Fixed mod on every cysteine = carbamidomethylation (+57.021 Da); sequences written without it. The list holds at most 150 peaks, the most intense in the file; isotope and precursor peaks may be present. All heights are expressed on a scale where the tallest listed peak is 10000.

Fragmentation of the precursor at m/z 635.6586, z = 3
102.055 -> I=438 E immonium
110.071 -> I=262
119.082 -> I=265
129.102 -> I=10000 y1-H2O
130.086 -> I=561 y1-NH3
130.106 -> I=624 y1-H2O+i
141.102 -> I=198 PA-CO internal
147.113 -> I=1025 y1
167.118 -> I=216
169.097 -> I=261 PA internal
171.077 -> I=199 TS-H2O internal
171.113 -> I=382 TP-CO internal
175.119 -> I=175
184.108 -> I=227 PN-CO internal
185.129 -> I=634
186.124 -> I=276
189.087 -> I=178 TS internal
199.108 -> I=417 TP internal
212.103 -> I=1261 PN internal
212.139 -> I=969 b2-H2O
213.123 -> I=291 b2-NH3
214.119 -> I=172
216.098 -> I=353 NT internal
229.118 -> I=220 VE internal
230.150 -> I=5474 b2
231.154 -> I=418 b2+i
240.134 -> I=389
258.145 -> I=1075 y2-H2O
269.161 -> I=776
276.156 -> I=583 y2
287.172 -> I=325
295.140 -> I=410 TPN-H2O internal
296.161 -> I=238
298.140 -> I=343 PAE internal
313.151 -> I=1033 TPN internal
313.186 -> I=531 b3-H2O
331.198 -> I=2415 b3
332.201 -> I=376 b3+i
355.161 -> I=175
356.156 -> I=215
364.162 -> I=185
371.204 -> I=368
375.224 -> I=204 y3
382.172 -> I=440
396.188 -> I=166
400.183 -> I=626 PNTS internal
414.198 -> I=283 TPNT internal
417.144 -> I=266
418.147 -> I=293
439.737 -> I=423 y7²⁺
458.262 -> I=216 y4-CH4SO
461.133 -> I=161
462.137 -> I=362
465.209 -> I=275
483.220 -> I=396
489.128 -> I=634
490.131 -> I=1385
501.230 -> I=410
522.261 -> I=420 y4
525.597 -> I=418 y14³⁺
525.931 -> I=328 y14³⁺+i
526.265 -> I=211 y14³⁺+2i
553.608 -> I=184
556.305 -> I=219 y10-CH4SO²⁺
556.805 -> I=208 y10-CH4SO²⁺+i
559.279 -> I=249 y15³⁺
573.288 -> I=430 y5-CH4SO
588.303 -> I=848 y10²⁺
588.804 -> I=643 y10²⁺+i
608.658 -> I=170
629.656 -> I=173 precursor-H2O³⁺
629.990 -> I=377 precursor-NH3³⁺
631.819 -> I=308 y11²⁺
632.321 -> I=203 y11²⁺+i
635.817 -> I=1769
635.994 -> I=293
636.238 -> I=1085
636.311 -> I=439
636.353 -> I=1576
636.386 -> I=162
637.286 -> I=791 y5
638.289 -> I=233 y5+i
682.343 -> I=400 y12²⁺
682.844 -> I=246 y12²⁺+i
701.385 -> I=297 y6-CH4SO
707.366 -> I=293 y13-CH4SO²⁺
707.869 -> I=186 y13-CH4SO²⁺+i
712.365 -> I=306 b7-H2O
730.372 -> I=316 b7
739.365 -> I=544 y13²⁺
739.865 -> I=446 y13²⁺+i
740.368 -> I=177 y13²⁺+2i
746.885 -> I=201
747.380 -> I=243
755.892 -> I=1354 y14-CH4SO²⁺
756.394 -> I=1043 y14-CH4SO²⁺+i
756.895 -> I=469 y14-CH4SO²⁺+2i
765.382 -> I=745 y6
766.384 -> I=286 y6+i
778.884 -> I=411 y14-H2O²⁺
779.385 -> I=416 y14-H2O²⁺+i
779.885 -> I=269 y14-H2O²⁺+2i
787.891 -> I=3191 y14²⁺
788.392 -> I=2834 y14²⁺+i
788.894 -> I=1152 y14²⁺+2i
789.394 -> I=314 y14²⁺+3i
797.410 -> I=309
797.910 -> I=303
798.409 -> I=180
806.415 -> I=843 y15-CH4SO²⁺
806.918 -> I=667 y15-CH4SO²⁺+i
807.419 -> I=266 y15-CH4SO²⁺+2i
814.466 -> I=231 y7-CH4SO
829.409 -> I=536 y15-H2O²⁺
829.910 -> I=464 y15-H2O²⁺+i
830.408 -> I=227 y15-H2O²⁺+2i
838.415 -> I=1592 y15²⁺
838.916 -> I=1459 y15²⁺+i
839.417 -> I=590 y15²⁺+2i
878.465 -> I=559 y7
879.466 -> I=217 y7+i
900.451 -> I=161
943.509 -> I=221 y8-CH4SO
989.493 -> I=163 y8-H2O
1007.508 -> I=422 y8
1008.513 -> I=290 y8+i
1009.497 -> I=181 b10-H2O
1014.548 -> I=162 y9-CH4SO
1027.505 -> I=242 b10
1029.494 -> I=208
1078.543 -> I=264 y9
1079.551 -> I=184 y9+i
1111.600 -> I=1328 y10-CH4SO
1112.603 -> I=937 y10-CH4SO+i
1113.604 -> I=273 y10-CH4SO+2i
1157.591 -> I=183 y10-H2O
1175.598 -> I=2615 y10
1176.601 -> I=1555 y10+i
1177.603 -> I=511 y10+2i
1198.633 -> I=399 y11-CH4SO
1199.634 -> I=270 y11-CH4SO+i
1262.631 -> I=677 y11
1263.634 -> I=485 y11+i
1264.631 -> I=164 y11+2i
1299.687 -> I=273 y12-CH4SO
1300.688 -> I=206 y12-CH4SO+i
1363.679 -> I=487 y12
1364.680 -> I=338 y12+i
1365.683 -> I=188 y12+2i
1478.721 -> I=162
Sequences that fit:
1) TKTPNTSPAELKDM(ox)VEK, probability 99%
Modified residues: oxidation on M14 | Elemental formula: C80H137N21O30S | Matched intensity: 81% | Bond coverage: 15 of 16 | From protein: Vitamin D-binding protein (Gc, P21614) | Taxon: Mus musculus | Order not fixed by the main ion series: T1-K2

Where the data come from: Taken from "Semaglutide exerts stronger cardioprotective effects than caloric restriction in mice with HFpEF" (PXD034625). The biological source of the sample is Mus musculus. Peptides were generated by digestion with trypsin. The fragmentation method was HCD.